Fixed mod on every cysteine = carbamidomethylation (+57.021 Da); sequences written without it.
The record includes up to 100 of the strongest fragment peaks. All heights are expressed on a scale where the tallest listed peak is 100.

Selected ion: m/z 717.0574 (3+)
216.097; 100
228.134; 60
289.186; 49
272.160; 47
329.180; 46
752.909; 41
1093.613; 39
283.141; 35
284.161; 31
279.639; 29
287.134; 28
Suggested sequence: INTAVFPGQQGGPLMHVIAAK
P(correct): 60%
Neutral mass: 2148.150 Da
Peak identities: y3 (289.19), y11 (1093.61), b2 (228.13), b3 (329.18), y3-NH3 (272.16), NT internal (216.10), PGQ internal (283.14), NTA internal (287.13)

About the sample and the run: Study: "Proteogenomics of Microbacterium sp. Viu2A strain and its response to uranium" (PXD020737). The sample originates from Microbacterium sp. Conditions of this sample: strain: Viu2A. The digestion used trypsin. Mass spectrometer: Q Exactive HF.